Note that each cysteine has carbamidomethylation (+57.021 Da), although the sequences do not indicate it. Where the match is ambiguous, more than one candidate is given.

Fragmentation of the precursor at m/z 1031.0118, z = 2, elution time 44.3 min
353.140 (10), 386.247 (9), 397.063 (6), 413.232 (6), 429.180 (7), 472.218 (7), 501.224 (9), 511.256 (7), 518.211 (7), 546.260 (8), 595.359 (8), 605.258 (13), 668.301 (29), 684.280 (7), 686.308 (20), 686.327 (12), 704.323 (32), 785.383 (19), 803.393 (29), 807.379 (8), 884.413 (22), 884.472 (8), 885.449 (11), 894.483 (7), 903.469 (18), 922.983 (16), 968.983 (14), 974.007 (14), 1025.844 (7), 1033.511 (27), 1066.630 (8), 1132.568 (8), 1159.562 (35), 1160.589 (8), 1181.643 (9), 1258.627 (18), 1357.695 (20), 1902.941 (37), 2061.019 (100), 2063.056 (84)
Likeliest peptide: SAPDFSVVVPVFDEGEAAPK
Confidence: 90%
PTMs: none | Explained intensity: 47% | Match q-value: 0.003 | Protein's organism: Caulobacter vibrioides | Residues the ladder does not order: S1-A2, P3-S6, P10-E16, A17-K20
Assignments: b4-H2O 353.140; y4 386.247; b6 605.258; b7-H2O 686.308; b7 704.323; b8-H2O 785.383; b8 803.393; y11 1159.562; y12 1258.627; y13 1357.695; y18 1902.941; precursor 2061.019

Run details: The sample was prepared from Caulobacter vibrioides NA1000. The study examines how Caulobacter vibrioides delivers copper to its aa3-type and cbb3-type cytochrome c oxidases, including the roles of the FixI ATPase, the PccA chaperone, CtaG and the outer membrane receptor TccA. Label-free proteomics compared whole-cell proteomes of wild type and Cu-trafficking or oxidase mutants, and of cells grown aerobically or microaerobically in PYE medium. Proteolysis: trypsin. Instrument for these spectra: timsTOF Pro.